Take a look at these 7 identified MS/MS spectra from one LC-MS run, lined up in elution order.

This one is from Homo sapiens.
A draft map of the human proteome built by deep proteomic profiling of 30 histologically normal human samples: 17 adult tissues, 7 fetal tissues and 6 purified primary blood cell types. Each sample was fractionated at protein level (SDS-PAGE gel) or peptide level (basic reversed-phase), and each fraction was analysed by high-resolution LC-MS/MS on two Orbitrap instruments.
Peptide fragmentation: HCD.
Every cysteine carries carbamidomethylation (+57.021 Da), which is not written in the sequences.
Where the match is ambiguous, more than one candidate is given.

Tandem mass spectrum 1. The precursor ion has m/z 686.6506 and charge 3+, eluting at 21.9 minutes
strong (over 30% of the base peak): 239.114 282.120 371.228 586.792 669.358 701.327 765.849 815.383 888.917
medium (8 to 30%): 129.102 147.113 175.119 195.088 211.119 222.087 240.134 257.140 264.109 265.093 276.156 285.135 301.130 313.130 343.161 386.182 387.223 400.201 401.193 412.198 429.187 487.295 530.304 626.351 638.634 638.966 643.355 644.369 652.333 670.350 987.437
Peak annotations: 175.119 -> y1, 530.304 -> y4, 586.792 -> y10++, 701.327 -> y13++, 765.849 -> y14++, 815.383 -> y15++, 888.917 -> y16++, 638.634 -> y17+++, 282.120 -> b2, 429.187 -> b3, 257.140 -> y4-NH3++, 264.109 -> b2-H2O, 401.193 -> a3, 285.135 -> internal HF, 343.161 -> internal VEGG, 638.966 -> y17+++ 13C
Likeliest peptide: (+43.01)-THFVEGGDAGNREDQINR (0.90)

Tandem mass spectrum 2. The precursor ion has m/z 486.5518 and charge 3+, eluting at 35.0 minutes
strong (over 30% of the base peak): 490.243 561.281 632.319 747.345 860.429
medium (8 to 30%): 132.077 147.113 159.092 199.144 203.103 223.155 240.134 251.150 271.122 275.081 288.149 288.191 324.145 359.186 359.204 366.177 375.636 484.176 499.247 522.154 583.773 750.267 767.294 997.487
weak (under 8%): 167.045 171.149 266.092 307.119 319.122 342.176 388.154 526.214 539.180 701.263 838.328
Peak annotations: 203.103 -> y2, 359.204 -> y3, 490.243 -> y4, 561.281 -> y5, 632.319 -> y6, 747.345 -> y7, 860.429 -> y8, 997.487 -> y9, 499.247 -> y9++, 275.081 -> b2, 342.176 -> y3-NH3, 583.773 -> y10-NH3++, 223.155 -> internal HL-CO, 251.150 -> internal HL, 288.149 -> internal MR, 324.145 -> internal WH, 359.186 -> internal AMR, 366.177 -> internal HLD, 484.176 -> internal CWH, 159.092 -> immonium W
Likeliest peptide: NCWHLDAAMRPS (0.99)

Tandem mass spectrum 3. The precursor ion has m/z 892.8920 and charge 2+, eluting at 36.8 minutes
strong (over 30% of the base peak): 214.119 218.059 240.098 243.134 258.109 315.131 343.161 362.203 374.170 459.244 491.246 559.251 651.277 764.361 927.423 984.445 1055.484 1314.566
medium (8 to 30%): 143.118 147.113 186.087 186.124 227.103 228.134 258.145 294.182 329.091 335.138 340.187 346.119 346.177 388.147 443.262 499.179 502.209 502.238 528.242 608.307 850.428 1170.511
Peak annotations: 147.113 -> y1, 362.203 -> y3, 491.246 -> y4, 651.277 -> y5, 764.361 -> y6, 927.423 -> y7, 984.445 -> y8, 1055.484 -> y9, 1170.511 -> y10, 1314.566 -> y12, 214.119 -> b2, 343.161 -> b3, 528.242 -> b5, 258.145 -> y2-NH3, 186.124 -> a2, 186.087 -> internal QG, 240.098 -> internal EQ-H2O, 243.134 -> internal IE, 258.109 -> internal EQ, 315.131 -> internal EQG, 388.147 -> internal QGSD
Likeliest peptide: (+43.01)-GIEQGSDAGYLCESQK (0.99)

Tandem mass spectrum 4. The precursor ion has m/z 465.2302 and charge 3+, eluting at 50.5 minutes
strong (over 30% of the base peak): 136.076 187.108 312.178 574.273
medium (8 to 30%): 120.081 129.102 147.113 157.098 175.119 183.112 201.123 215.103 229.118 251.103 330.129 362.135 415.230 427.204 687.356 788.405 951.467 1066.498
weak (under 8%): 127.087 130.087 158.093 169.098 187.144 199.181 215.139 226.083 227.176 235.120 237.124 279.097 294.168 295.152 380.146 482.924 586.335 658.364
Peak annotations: 175.119 -> y1, 312.178 -> y2, 427.204 -> y3, 574.273 -> y4, 687.356 -> y5, 788.405 -> y6, 951.467 -> y7, 1066.498 -> y8, 229.118 -> b2, 158.093 -> y1-NH3, 294.168 -> y2-H2O, 295.152 -> y2-NH3, 201.123 -> a2, 187.108 -> internal DV-CO, 187.144 -> internal TL-CO, 215.103 -> internal DV, 215.139 -> internal TL, 251.103 -> internal DY-CO, 279.097 -> internal DY, 330.129 -> internal DVD, 362.135 -> internal DYT-H2O, 380.146 -> internal DYT, 120.081 -> immonium F, 136.076 -> immonium Y
Likeliest peptide: LDVDYTLFDHR (0.99)

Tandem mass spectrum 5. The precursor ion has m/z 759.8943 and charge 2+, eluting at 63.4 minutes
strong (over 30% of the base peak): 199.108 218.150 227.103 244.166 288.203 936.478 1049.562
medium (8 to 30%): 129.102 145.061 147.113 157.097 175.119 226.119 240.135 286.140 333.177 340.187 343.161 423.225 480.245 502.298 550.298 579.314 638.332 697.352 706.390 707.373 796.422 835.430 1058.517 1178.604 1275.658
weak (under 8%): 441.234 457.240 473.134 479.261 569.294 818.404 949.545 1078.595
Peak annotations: 147.113 -> y1, 218.150 -> y2, 333.177 -> y3, 480.245 -> y4, 579.314 -> y5, 707.373 -> y6, 835.430 -> y7, 936.478 -> y8, 1049.562 -> y9, 1178.604 -> y10, 1275.658 -> y11, 638.332 -> y11++, 145.061 -> b1, 129.102 -> y1-H2O, 818.404 -> y7-NH3, 226.119 -> b2-H2O, 340.187 -> internal PEL, 441.234 -> internal PELT, 457.240 -> internal TQQV, 569.294 -> internal PELTQ, 697.352 -> internal PELTQQ
Likeliest peptide: (+43.01)-TVPELTQQVFDAK (0.99)

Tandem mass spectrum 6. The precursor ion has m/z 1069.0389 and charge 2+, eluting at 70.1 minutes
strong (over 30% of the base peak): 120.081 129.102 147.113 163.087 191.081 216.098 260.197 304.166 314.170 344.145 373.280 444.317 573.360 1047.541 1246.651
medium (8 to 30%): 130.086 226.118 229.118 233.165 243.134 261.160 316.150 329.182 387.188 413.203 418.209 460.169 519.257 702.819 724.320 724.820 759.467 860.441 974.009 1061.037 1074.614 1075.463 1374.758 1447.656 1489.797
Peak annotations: 147.113 -> y1, 260.197 -> y2, 373.280 -> y3, 444.317 -> y4, 573.360 -> y5, 759.467 -> y7, 1074.614 -> y10, 1246.651 -> y12, 1374.758 -> y13, 860.441 -> y16++, 974.009 -> y18++, 191.081 -> b1, 304.166 -> b2, 418.209 -> b3, 519.257 -> b4, 129.102 -> y1-H2O, 130.086 -> y1-NH3, 724.320 -> b13-H2O++, 724.820 -> b13-NH3++, 163.087 -> a1, 216.098 -> internal NT, 229.118 -> internal LD, 314.170 -> internal EAL, 316.150 -> internal DSL, 329.182 -> internal LNT, 387.188 -> internal SVEA, 460.169 -> internal NTED, 120.081 -> immonium F
Likeliest peptide: (+43.01)-FLNTEDKGDSLDSVEALIK (0.99)

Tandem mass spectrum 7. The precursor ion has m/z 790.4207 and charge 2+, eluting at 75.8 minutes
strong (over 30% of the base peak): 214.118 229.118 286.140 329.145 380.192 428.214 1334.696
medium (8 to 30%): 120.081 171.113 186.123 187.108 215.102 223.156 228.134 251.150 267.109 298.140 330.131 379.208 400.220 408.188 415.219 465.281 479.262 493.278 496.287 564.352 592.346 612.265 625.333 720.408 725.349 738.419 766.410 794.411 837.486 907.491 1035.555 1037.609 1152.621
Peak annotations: 496.287 -> y4, 625.333 -> y5, 738.419 -> y6, 837.486 -> y7, 1037.609 -> y9, 1152.621 -> y10, 214.118 -> b2, 329.145 -> b3, 428.214 -> b4, 1334.696 -> b12, 228.134 -> y2-H2O, 229.118 -> y2-NH3, 479.262 -> y4-NH3, 720.408 -> y6-H2O, 612.265 -> b6-H2O, 725.349 -> b7-H2O, 186.123 -> a2, 400.220 -> a4, 187.108 -> internal DV-CO, 215.102 -> internal DV, 223.156 -> internal HI-CO, 251.150 -> internal HI, 267.109 -> internal EH, 330.131 -> internal DVD, 379.208 -> internal HIQ, 380.192 -> internal IEH, 415.219 -> internal VDSL, 493.278 -> internal IEHI
Likeliest peptide: (+43.01)-GLDVDSLVIEHIQV (0.99)